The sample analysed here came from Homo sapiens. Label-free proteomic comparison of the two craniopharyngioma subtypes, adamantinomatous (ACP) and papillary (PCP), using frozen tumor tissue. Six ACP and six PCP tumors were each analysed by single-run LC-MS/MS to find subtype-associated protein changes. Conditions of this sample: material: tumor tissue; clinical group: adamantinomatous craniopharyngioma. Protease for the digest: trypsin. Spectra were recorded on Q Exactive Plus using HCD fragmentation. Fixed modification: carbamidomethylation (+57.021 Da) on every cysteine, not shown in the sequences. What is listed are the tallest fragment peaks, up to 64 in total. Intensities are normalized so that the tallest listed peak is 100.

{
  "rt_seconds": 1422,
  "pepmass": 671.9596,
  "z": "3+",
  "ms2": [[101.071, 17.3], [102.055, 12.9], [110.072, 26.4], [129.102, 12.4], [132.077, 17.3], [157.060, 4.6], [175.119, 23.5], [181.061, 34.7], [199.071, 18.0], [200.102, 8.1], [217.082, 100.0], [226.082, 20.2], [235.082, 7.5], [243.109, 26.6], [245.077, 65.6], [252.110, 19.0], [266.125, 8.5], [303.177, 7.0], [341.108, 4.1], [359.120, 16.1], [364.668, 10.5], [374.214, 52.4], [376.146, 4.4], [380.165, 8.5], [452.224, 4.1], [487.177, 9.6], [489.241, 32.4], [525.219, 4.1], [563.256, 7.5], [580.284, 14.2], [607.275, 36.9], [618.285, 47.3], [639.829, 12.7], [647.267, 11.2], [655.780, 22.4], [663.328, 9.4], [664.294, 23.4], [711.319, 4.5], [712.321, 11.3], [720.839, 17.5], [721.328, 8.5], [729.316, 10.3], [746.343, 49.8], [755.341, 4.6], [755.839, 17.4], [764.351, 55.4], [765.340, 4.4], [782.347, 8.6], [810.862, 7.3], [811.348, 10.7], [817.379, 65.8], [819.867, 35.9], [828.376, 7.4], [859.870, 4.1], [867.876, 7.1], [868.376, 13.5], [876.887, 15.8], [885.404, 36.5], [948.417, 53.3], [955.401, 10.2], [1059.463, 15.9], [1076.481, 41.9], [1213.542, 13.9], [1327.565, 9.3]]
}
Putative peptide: DENQSINHQMAQEDAQR - 99%
PTMs: none; Elemental formula: C78H124N28O33S; Monoisotopic mass: 2012.8606 Da; Precursor mass error: -1.8 ppm; Intensity explained: 80%; Protein: Annexin A7 (ANXA7, P20073); Protein positions: 332-348; Protein's organism: Homo sapiens; Neutral mass: 2012.857 Da
Interpreted peaks:
101.071	Q immonium
102.055	E immonium
110.072	H immonium
175.119	y1
200.102	internal AQ
217.082	a2
243.109	internal NQ
245.077	b2
252.110	internal NH
266.125	internal HQ
303.177	y2
341.108	b3-18
359.120	b3
364.668	y6-18(2+)
374.214	y3
380.165	internal NHQ
452.224	internal SINH
487.177	b4
489.241	y4
525.219	b9-17(2+)
607.275	y10(2+)
618.285	y5
655.780	y11-17(2+)
664.294	y11(2+)
712.321	y12-17(2+)
720.839	y12(2+)
729.316	y6-17
746.343	y6
755.341	y13-18(2+)
755.839	y13-17(2+)
764.351	y13(2+)
817.379	y7
819.867	y14-17(2+)
828.376	y14(2+)
876.887	y15-17(2+)
885.404	y15(2+)
948.417	y8
1059.463	y9-17
1076.481	y9
1213.542	y10